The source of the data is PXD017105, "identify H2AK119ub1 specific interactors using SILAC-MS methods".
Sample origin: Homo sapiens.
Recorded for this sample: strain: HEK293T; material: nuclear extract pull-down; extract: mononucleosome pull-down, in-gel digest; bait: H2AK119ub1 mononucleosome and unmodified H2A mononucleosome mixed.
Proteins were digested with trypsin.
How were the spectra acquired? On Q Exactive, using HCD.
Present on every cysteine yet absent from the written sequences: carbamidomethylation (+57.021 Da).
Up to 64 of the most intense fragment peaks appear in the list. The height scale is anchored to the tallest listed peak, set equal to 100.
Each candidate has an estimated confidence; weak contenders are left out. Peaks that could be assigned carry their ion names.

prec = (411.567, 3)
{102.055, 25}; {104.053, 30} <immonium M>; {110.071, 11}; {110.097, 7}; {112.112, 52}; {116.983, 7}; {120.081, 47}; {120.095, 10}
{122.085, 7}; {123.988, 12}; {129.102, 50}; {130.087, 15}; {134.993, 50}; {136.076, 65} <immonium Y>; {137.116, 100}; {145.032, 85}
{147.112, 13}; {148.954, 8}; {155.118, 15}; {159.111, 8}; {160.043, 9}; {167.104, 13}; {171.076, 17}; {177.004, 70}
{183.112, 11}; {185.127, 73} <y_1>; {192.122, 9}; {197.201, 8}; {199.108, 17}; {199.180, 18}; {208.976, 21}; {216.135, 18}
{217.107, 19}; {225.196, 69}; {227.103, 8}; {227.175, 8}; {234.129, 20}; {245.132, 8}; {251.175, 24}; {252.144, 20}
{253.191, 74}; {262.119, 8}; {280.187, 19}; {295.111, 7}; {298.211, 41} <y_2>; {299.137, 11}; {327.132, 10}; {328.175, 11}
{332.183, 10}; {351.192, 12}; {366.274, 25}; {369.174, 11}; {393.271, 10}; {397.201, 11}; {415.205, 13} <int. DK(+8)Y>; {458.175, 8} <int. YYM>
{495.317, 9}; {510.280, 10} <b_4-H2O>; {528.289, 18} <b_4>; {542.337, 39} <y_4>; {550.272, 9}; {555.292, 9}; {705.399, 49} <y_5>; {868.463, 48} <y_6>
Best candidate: LDK(+8)YYMLIR(+10)
P(correct): 99%
Also possible: nothing close
Chemical formula: C45[13C]12H91N7[15N]6O14S
Calculated monoisotopic mass: 1231.6754 Da
Explained intensity: 25%
Cleavages seen: 5 of 8
Protein match: Ribosomal RNA processing protein 1 homolog B (RRP1B, Q14684)
Location: 114-122
Order taken from the database: L1-K3, M6-L7